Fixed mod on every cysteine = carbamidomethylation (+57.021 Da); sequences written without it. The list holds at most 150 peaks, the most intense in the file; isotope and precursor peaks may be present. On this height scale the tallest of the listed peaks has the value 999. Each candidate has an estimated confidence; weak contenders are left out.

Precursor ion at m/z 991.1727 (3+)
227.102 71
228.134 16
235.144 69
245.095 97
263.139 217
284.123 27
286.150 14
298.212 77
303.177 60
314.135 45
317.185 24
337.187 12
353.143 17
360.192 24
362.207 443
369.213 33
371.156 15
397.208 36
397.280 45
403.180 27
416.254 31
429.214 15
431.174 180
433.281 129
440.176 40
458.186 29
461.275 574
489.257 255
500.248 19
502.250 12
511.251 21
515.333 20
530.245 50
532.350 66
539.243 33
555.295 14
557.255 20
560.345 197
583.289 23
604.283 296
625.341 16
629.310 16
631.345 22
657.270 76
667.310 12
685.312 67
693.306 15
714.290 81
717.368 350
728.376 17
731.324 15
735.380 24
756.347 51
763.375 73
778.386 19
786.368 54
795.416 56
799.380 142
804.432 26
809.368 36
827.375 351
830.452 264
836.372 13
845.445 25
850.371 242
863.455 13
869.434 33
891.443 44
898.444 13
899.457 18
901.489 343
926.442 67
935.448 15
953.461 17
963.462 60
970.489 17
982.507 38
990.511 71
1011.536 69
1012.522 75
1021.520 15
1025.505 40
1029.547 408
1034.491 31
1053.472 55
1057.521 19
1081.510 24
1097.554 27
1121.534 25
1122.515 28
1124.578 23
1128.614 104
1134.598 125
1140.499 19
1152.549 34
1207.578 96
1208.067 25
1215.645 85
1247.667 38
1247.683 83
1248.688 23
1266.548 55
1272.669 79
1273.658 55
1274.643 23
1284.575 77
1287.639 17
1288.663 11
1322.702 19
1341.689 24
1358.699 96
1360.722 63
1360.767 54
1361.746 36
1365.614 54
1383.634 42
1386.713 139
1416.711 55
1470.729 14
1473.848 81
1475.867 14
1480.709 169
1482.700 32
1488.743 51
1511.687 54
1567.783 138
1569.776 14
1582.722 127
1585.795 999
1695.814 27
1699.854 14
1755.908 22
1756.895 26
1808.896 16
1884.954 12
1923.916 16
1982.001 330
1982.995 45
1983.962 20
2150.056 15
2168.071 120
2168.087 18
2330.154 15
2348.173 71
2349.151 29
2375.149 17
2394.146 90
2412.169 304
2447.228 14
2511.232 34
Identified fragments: 303.177 = y2 +QR | 489.257 = y3 +W | 604.283 = y4 +D | 717.368 = y5 +L | 830.452 = y6 +I | 901.489 = y7 +A | 1029.547 = y8 +Q | 1128.614 = y9 +V | 1215.645 = y10 +S | 1272.669 = y11 +G | 1488.743 = y13 +ES | 1585.795 = y14 +P | 1755.908 = y16 +GL | 1884.954 = y17 +E | 1982.001 = y18 +P | 2168.071 = y19 +W | 2412.169 = y21 +PM[Oxidation] | 2511.232 = y22 +V | 263.139 = b2 +VY | 362.207 = b3 +V | 461.275 = b4 +V | 560.345 = b5 +V | 804.432 = b7 +PM[Oxidation] | 1386.713 = b12 | 286.150 = y2-NH3 | 1011.536 = y8-H2O | 1012.522 = y8-NH3 | 1341.689 = y12-H2O | 1470.729 = y13-H2O | 1567.783 = y14-H2O | 2150.056 = y19-H2O | 2348.173 = y21-CH4SO | 2394.146 = y21-H2O | 2447.228 = y22-CH4SO | 235.144 = a2 | 433.281 = a4 | 532.350 = a5 | 227.102 = internal PE | 228.134 = internal VQ | 245.095 = internal PM[Oxidation] | 284.123 = internal PEG | 298.212 = internal VVV | 314.135 = internal PES | 371.156 = internal PESG | 397.208 = internal PEGL | 431.174 = internal PM[Oxidation]W | 458.186 = internal PESGS | 530.245 = internal VPM[Oxidation]W | 557.255 = internal PESGSV | 657.270 = internal PM[Oxidation]WPE | 714.290 = internal PM[Oxidation]WPEG | 1982.995 = y18 iso1
Plausible peptides:
- VYVVVPM[Oxidation]WPEGLPESGSVQAILDWQR (0.99)
Mods: oxidation on M7; Elemental formula: C137H207N33O39S; Share of listed intensity explained: 64%; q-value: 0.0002; Neutral mass: 2970.496 Da

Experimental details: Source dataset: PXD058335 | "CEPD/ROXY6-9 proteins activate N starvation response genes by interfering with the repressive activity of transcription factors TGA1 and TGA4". Sampled organism(s): Arabidopsis thaliana. enzyme=trypsin. Tandem mass spectra were obtained on Q Exactive HF. Processing: isotope clusters collapsed and converted to charge 1; other peaks left as measured.